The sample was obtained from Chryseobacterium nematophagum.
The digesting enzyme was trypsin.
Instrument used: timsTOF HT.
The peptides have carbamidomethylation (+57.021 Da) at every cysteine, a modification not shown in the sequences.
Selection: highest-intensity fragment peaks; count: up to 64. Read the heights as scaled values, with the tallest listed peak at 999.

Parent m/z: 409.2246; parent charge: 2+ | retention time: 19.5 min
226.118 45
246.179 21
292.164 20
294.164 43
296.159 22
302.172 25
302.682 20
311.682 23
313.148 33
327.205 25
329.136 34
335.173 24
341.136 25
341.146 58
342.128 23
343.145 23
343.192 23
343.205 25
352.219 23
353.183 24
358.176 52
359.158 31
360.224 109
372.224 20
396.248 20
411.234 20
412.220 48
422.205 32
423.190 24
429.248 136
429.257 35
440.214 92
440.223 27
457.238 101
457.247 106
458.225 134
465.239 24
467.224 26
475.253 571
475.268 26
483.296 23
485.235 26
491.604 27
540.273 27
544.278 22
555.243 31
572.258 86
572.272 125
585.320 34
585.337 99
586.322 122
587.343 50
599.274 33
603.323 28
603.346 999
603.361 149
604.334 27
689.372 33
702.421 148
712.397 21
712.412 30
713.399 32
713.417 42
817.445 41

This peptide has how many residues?
7 residues long.

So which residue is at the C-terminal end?
Lysine (K).

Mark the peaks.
{"y2": 246.179, "y5 2+": 302.172, "b3": 343.192, "y3": 360.224, "b4-H2O": 440.214, "y4-H2O": 457.238, "b4": 458.225, "y4": 475.253, "b5-NH3": 555.243, "b5": 572.272, "y5-H2O": 585.337, "y5-NH3": 586.322, "y5": 603.346, "y6": 702.421, "precursor": 817.445}

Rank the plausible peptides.
1. DVKDNVK (confidence 0.98)

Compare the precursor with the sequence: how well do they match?
With a calculated m/z of 409.2243, the error comes to +0.6 ppm.

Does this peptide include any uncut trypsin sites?
1 missed: after K3.

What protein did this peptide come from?
PorT family protein (D1632_11095, A0A3M7LBI4), residues 136 to 142 (not unique: other genes encoding it, 1).

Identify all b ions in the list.
b3, b4 and b5.